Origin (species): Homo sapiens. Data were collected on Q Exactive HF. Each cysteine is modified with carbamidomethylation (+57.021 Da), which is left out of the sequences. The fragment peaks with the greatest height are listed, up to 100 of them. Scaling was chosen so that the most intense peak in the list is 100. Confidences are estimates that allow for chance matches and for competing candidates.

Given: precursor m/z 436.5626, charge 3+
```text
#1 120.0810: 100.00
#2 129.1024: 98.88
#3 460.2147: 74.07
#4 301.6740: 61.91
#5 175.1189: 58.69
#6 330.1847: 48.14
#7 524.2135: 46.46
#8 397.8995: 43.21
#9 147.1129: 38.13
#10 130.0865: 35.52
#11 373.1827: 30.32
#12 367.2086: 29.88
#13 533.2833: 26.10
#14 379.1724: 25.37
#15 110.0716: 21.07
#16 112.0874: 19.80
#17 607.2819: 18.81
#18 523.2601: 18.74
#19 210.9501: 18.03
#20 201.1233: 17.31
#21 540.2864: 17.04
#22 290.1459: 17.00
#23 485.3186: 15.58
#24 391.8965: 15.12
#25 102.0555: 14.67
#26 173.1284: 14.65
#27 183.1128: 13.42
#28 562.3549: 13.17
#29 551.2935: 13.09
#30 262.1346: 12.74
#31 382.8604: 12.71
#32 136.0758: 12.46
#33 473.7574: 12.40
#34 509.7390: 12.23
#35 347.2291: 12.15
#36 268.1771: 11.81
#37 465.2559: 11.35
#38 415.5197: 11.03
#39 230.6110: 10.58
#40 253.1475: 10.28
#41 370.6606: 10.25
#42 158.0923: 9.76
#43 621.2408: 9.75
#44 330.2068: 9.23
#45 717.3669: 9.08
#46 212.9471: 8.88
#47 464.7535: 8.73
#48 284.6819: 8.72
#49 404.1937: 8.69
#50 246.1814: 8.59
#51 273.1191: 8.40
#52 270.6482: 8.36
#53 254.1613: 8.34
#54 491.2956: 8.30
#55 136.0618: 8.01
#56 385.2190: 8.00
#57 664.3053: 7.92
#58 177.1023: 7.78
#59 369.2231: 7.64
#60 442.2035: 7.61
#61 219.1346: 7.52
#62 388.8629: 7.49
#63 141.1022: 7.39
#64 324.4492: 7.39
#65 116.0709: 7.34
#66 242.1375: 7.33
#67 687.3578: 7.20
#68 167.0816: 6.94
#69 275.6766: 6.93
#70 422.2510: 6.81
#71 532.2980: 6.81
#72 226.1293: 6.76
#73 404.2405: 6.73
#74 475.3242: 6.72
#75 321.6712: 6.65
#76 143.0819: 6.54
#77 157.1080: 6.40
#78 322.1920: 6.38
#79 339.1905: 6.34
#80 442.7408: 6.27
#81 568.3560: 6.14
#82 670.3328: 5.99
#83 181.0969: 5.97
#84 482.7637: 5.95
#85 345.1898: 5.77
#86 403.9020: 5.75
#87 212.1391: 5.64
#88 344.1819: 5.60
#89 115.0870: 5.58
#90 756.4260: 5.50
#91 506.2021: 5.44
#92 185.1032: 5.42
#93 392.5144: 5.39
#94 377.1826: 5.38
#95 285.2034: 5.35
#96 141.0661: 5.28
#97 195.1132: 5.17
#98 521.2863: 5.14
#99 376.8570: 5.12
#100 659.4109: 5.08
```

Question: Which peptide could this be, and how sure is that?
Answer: EVRPS(+79.97)PSKTVK
Posterior probability: 0.99
Lower-ranked matches: none in contention

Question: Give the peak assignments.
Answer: 147.1129 -> y(1), 246.1814 -> y(2), 347.2291 -> y(3), 475.3242 -> y(4), 562.3549 -> y(5), 659.4109 -> y(6), 330.2068 -> y(6)^2+, 540.2864 -> y(9)^2+, 385.2190 -> b(3), 129.1024 -> y(1)-H2O, 130.0865 -> y(1)-NH3, 491.2956 -> y(9)-H3PO4^2+, 367.2086 -> b(3)-H2O, 551.2935 -> b(5)-H3PO4, 482.7637 -> b(9)-H3PO4^2+, 532.2980 -> b(10)-H3PO4^2+, 102.0555 -> a(1), 201.1233 -> a(2), 403.9020 -> p-H3PO4^3+, 112.0874 -> immonium R-NH3, 404.2405 -> p-H3PO4^3+ M+1